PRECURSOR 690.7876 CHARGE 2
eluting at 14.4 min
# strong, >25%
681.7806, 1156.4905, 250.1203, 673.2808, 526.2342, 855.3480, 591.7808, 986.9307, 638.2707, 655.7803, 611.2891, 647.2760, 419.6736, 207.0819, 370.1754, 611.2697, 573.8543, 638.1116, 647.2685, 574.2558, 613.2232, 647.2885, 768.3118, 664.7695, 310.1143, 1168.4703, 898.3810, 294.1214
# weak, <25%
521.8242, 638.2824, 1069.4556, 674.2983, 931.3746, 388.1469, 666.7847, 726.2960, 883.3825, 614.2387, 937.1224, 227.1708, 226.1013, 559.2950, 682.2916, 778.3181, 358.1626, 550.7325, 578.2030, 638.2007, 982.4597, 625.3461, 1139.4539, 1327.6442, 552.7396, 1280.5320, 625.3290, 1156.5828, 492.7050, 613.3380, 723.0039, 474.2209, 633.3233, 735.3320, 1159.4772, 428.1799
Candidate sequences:
1. SHSGEDIEFECK | almost certain
PTMs: none
Theoretical neutral mass: 1379.5663 Da
Source protein: Complement factor H-related protein C (Cfhr4, Q0KHD3)
Position in protein: 841-852
Measured neutral mass: 1379.561 Da
Assigned peaks:
250.1203: y2
294.1214: b3-H2O
358.1626: EDI internal
428.1799: b8(2+)
492.7050: b9-H2O(2+)
526.2342: y4
613.2232: b6
638.2707: y11-H2O(2+)
647.2760: y11(2+)
681.7806: p-H2O(2+)
726.2960: b7
855.3480: b8
883.3825: y7
1069.4556: y9
1139.4539: y10-NH3
1156.4905: y10

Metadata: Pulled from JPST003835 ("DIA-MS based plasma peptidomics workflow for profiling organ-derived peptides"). Sample origin: Mus musculus. Endogenous peptide extraction from mouse plasma (6 µL equivalent) and organs (400 µg equivalent); timsTOF HT LC-MS with DDA and DIA acquisition; some liver DDA runs compare precursor charge ranges 1-5 and 2-5. Experimental condition: material: plasma; extract: endogenous peptide extract. The workflow contained no protease digestion step. MS instrument: timsTOF HT.